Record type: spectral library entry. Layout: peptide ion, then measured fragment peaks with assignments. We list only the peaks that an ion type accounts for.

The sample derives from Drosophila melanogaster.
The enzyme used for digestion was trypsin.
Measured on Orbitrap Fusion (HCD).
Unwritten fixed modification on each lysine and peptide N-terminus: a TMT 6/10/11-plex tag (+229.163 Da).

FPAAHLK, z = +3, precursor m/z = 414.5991
120.081 3 imm F
169.097 6 internal-PA
181.109 4 internal-AH-CO
209.104 6 internal-AH
223.156 11 internal-HL-CO
230.170 66 whole tag
240.134 3 internal-PAA
251.150 7 internal-HL
313.713 14 y3^2+
349.244 24 a1
359.249 2 y1-NH3
376.276 83 y1
377.194 2 internal-PAAH
377.217 3 b5^2+
377.239 96 b1
433.277 3 y6^2+
474.292 18 b2
489.360 100 y2
517.334 25 a3
545.329 85 b3
588.371 33 a4
616.366 73 b4
626.419 11 y3
697.457 3 y4
753.425 3 b5
ID confidence: confident, 99%

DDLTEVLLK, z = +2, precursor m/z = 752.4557
201.124 1 internal-DL-CO
229.119 2 internal-DL
230.171 65 whole tag
231.098 3 internal-TE
312.156 2 internal-DLT-H2O
330.167 5 internal-DLT
345.198 28 b1
376.277 66 y1
443.251 3 internal-LTEV
460.225 100 b2
489.361 41 y2
545.315 6 a3
573.310 23 b3
602.446 35 y3
646.363 5 a4
656.348 6 b4-H2O
674.358 21 b4
701.515 21 y4
743.454 9 parent-H2O^2+
775.406 12 a5
785.391 7 b5-H2O
803.401 64 b5
812.548 2 y5-H2O
830.558 11 y5
874.476 9 a6
884.460 2 b6-H2O
902.471 48 b6
931.606 13 y6
987.561 2 a7
997.544 1 b7-H2O
1015.555 28 b7
1044.691 10 y7
1128.640 8 b8
1159.719 4 y8
ID confidence: confident, 99%